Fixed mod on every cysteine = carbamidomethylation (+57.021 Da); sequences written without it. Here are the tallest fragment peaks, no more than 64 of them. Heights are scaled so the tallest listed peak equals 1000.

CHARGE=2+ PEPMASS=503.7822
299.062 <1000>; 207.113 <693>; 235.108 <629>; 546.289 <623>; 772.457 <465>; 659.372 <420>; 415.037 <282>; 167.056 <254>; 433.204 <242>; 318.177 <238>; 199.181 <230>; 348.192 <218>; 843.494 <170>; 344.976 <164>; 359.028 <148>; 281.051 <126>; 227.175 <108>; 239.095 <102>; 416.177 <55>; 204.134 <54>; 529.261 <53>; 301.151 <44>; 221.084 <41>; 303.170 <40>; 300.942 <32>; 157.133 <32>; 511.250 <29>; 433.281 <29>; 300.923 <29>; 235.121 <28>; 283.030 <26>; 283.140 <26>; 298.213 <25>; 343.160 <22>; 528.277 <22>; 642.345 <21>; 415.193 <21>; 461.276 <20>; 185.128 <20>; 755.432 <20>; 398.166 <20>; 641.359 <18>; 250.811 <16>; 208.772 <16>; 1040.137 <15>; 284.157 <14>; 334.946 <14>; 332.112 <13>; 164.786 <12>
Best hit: YALIIDNGK [0.99]
Modifications: none | Elemental formula: C46H75N11O14 | Calculated mass: 1005.5495 Da | Error: +0.3 ppm | Precursor neutral mass: 1005.550 Da
Fragment matches: 157.133 [AL-28 internal] | 185.128 [AL internal] | 199.181 [LI-28 internal] | 204.134 [y2] | 207.113 [a2] | 227.175 [LI internal] | 235.108 [b2] | 298.213 [ALI internal] | 301.151 [y3-17] | 318.177 [y3] | 343.160 [IDN internal] | 348.192 [b3] | 415.193 [y4-18] | 416.177 [y4-17] | 433.204 [y4] | 433.281 [a4] | 461.276 [b4] | 528.277 [y5-18] | 529.261 [y5-17] | 546.289 [y5] | 641.359 [y6-18] | 642.345 [y6-17] | 659.372 [y6] | 755.432 [y7-17] | 772.457 [y7] | 843.494 [y8]

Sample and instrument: Recorded for this sample: organism: Botrytis cinerea; strain: B05.10; material: mycelium; genotype: wild type; medium: YEPD; extract: anti-lactyllysine enriched tryptic peptides. Proteins were digested with trypsin. Instrument: Q Exactive HF; fragmentation: HCD.